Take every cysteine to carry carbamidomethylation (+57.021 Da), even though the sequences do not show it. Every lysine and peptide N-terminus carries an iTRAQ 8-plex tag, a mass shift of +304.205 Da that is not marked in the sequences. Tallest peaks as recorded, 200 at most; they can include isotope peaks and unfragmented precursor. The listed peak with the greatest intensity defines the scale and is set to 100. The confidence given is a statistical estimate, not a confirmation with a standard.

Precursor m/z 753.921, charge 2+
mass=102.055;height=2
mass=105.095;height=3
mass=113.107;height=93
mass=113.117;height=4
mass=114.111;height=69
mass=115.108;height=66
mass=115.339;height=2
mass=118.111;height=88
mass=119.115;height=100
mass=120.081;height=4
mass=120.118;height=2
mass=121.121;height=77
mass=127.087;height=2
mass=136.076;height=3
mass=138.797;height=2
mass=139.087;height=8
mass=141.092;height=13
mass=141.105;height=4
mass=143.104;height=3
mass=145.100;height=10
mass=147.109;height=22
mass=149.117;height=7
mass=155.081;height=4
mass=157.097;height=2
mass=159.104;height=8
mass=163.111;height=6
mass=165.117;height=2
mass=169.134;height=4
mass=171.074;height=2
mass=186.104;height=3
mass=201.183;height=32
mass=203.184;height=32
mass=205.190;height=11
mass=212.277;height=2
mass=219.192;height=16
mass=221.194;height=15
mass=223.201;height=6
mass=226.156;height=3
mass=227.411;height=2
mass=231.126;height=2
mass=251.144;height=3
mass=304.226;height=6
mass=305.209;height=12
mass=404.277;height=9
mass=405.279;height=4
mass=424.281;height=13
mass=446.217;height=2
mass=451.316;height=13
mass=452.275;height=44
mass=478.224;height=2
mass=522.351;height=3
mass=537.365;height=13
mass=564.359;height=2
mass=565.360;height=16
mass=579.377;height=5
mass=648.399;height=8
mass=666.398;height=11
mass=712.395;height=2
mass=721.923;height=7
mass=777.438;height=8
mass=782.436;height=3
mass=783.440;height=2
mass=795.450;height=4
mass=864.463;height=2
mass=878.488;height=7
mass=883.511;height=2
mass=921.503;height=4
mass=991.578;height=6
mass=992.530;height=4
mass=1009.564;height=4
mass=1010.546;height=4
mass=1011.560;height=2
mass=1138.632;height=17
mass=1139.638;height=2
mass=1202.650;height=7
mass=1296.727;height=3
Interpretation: FIM[Oxidation]ESGAK
Confidence in the match: confident, 99%
Lower-ranked matches: nothing close
Modified residues: oxidation on M3 | Molecular formula: C53[13C]14H111N15[15N]2O19S | Monoisotopic mass: 1505.8373 Da | Share of listed intensity explained: 67% | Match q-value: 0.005 | Source protein: Small ribosomal subunit protein uS3 (RPS3, A0A452EBJ3) | Residues: 125-132
Matched peaks: E immonium = 102.055 | tag reporter = 113.107 | tag reporter = 113.117 | tag reporter = 114.111 | tag reporter = 115.108 | tag reporter = 118.111 | tag reporter = 119.115 | tag reporter = 120.118 | tag reporter = 121.121 | intact tag = 305.209 | a1 = 424.281 | y1 = 451.316 | b1 = 452.275 | y2 = 522.351 | a2 = 537.365 | b2 = 565.360 | y3 = 579.377 | y4-H2O = 648.399 | y4 = 666.398 | b3 = 712.395 | p-CH4SO^2 = 721.923 | y5-H2O = 777.438 | y5 = 795.450 | b7-CH4SO = 992.530

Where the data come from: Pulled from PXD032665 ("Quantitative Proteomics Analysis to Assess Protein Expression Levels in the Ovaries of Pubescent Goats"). The specimen is from Capra hircus. Sample details: strain: Anhui white goat; material: ovary; itraq mix: prepubertal and pubertal ovaries. Proteolytic enzyme: trypsin. The instrument was Q Exactive HF.